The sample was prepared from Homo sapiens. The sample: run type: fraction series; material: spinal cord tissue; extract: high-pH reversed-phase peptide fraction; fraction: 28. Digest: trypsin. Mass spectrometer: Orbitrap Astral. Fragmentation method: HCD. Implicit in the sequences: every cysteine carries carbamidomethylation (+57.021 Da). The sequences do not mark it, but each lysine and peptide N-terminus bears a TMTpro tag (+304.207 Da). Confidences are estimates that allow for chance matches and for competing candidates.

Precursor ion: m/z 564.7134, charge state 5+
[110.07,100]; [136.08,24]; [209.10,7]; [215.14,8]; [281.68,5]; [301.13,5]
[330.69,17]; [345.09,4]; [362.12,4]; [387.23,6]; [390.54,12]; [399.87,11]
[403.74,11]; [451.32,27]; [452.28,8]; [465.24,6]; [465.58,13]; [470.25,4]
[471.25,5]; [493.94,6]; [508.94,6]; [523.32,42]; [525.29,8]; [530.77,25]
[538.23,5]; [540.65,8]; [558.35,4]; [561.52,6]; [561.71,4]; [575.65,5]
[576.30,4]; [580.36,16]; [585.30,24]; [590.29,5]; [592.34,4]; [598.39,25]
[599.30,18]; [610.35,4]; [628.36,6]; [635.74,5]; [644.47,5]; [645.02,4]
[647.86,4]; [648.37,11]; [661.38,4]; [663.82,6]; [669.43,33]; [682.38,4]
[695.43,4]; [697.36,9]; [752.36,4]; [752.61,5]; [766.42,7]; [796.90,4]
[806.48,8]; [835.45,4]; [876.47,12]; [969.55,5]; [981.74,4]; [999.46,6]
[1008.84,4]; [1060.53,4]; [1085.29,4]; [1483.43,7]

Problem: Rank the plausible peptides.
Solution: FAHIDGDHLTLLNVYHAFK
Est. probability: 0.99

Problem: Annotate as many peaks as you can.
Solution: 110.07 -> H immonium, 136.08 -> Y immonium, 209.10 -> internal AH, 215.14 -> internal LT, 301.13 -> internal YH, 330.69 -> b3(2+), 387.23 -> b4(2+), 399.87 -> b8(3+), 403.74 -> y4(2+), 451.32 -> y1, 452.28 -> b1, 471.25 -> b10(3+), 508.94 -> b11(3+), 523.32 -> b2, 530.77 -> b7(2+), 590.29 -> b8-18(2+), 598.39 -> y2, 599.30 -> b8(2+), 648.37 -> y8(2+), 669.43 -> y3, 697.36 -> b10-18(2+), 766.42 -> y17(3+), 806.48 -> y4, 876.47 -> b13(2+), 969.55 -> y5, 1060.53 -> b7

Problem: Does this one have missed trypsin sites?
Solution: Missed cleavages: none.